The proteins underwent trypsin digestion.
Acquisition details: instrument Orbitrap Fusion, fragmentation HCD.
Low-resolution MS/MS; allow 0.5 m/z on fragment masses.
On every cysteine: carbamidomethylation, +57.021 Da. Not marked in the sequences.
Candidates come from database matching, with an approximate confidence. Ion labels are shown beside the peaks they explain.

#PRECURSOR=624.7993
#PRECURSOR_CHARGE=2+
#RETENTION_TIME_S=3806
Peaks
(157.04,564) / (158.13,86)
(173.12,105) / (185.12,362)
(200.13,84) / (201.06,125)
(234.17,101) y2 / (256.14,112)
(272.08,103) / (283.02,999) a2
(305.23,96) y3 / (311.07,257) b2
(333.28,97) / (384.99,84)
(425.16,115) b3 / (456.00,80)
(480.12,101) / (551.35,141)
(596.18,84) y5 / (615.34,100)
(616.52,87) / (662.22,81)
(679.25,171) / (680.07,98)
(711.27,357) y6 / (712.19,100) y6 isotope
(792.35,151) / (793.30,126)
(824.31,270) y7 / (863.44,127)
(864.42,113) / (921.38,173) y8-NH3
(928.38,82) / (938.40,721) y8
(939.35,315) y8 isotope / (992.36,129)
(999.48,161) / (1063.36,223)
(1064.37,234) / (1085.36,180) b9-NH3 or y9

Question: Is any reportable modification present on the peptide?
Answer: No reportable modification.

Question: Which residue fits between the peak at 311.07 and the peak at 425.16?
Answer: Gap of 114.09 observed, consistent with residue mass 114.04 for asparagine (N).

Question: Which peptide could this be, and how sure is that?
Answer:
1. YFNLDQYASK (0.99)

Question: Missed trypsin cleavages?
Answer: No.

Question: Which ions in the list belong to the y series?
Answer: y2, y3, y5, y6, y7 and y8.

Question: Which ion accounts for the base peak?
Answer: Peak m/z 283.02 -> a2: the first 2 residues (YF), charge 1+, minus CO.

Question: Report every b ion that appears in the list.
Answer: b2 and b3.